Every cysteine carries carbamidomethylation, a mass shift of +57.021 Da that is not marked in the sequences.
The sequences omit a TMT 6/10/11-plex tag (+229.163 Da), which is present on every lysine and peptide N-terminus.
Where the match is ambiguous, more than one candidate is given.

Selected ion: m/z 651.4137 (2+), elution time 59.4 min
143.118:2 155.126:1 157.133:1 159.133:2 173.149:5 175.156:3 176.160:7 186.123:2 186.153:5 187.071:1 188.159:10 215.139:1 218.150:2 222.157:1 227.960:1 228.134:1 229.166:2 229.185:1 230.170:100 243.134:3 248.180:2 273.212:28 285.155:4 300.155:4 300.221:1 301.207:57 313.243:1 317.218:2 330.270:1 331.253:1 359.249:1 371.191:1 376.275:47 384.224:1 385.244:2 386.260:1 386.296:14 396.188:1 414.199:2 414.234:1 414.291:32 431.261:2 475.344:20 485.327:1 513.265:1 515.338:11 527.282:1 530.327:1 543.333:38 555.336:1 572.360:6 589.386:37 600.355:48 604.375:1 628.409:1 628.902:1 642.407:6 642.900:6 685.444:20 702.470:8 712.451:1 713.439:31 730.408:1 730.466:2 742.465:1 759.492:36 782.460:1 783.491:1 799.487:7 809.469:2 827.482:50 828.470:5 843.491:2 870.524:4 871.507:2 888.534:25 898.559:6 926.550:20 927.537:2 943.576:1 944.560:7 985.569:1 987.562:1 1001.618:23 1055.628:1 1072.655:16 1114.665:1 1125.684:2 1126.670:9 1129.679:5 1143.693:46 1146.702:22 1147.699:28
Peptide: ALEGINVK
Certainty: 99%
Chemical formula: C53[13C]8H106N12[15N]2O16
Explained intensity: 75%
Backbone bonds with an ion: 7 of 7
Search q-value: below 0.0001
Organism: Drosophila melanogaster
Order not shown by the fragments: none
Marked peaks:
EG internal 187.071
LE-CO internal 215.139
IN internal 228.134
tag ion 230.170
LE internal 243.134
a1 273.212
GIN internal 285.155
LEG internal 300.155
b1 301.207
y1-NH3 359.249
y1 376.275
GINV internal 384.224
a2 386.296
EGIN internal 414.199
b2 414.291
y2 475.344
a3 515.338
b3 543.333
y3-NH3 572.360
y3 589.386
b4 600.355
p-H2O^2 642.407
p-NH3^2 642.900
y4-NH3 685.444
y4 702.470
b5 713.439
y5-NH3 742.465
y5 759.492
a6 799.487
b6-H2O 809.469
b6 827.482
y6-H2O 870.524
y6-NH3 871.507
y6 888.534
a7 898.559
b7 926.550
y7 1001.618

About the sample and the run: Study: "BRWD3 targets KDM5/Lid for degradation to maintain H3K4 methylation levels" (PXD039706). The sample was sourced from Drosophila melanogaster. 18-24 h embryos lysed in NP40 buffer; anti-HA magnetic bead IP; methanol/chloroform precipitation, trypsin digestion, TMT10plex labelling, pooled; MudPIT (C18/SCX) nanoLC-MS/MS with data-dependent HCD on Orbitrap. Sample conditions: material: embryos; time: 18-24 h after egg laying; extract: anti-HA immunoprecipitation; mixed conditions: BRWD3-HA IP and Oregon-R control IP, 3 replicates each. enzyme=trypsin. Instrument = Orbitrap Fusion; fragmentation = HCD.